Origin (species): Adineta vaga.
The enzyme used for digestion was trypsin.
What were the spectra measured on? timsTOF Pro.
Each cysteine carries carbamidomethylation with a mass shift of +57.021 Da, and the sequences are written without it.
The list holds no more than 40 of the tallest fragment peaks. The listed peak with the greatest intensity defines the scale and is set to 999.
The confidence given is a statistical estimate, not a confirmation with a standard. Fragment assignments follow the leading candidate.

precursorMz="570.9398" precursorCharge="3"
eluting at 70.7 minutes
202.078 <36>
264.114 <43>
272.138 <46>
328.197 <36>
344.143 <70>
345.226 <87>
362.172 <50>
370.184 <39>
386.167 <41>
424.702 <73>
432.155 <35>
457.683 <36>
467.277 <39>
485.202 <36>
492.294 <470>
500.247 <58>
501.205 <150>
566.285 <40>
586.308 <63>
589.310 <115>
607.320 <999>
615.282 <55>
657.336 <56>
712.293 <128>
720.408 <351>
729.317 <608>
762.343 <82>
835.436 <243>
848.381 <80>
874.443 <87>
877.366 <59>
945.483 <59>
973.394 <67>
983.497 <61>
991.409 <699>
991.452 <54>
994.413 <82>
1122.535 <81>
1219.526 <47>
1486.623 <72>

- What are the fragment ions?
  272.138 int(DR); 328.197 y3-NH3; 344.143 int(DLD); 345.226 y3; 362.172 int(DFV); 492.294 y4; 500.247 int(DRDL); 501.205 b4; 589.310 y5-H2O; 607.320 y5; 712.293 b6-NH3; 720.408 y6; 729.317 b6; 835.436 y7; 973.394 b8-H2O; 991.409 b8; 1219.526 b10

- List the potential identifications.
  NDRDLDFDIDFVAR
How sure: 0.99